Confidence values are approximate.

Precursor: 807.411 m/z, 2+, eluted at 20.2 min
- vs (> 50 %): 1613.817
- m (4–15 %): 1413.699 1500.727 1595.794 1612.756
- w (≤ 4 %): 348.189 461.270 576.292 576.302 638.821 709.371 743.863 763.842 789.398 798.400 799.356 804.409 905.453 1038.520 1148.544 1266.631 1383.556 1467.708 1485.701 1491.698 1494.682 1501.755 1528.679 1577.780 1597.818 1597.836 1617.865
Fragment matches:
| m/z | ion |
|---|---|
| 348.189 | y3 |
| 461.270 | y4 |
| 576.302 | y5 |
| 804.409 | y7 |
| 905.453 | y8 |
| 1148.544 | y10 |
| 638.821 | y11^2 |
| 1413.699 | y12 |
| 1500.727 | y13 |
| 709.371 | b6 |
| 1038.520 | b9 |
| 1266.631 | b11 |
| 1467.708 | b13 |
| 798.400 | precursor-H2O^2 |
| 1613.817 | precursor |
Best hit: ISHKNETLN(+0.98)DLNSK (0.98)
Modified residues: deamidation on N9
Molecular formula: C67H112N20O26
Monoisotopic mass: 1612.8057 Da
Explained intensity: 74%
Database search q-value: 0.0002
Species: Chryseobacterium nematophagum

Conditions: The sample was taken from Chryseobacterium nematophagum. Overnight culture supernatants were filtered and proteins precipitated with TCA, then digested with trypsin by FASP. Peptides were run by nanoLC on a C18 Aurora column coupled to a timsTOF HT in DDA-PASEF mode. Sample conditions: material: culture supernatant (secreted proteins); time: overnight culture; extract: TCA precipitation. Proteins were digested with trypsin. The measurements were made on timsTOF HT.